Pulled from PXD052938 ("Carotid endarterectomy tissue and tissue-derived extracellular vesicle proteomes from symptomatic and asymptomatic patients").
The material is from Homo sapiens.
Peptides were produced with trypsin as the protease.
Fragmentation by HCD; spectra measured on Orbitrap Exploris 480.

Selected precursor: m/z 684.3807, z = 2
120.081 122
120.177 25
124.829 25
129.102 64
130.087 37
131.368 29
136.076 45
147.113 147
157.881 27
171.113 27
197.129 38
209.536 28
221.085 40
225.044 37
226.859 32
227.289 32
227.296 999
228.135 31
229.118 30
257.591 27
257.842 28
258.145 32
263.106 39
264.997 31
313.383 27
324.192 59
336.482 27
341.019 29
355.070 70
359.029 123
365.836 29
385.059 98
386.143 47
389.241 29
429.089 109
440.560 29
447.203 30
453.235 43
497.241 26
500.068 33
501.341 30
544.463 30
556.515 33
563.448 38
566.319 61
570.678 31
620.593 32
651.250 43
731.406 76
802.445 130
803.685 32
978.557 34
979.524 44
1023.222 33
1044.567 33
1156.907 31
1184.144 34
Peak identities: 147.113 y1, 802.445 y7, 731.406 y6, 129.102 y1-H2O, 566.319 b5, 324.192 b3, 979.524 b9, 453.235 b4, 197.129 a2, 130.087 y1-NH3, 1044.567 y9, 258.145 y2-H2O, 389.241 y3
Top hit: [Gln->pyro-Glu]-QLVEIAARDIEK 99%
Elemental formula: C60H102N16O20; Theoretical neutral mass: 1366.7456 Da; Error: +0.9 ppm; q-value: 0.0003; Protein: Voltage-dependent calcium channel subunit alpha-2/delta-1 (CACNA2D1, P54289); Organism: Homo sapiens; Neutral mass: 1366.747 Da; Stretches of unproven order: Q1-V3, A7-D9, I10-E11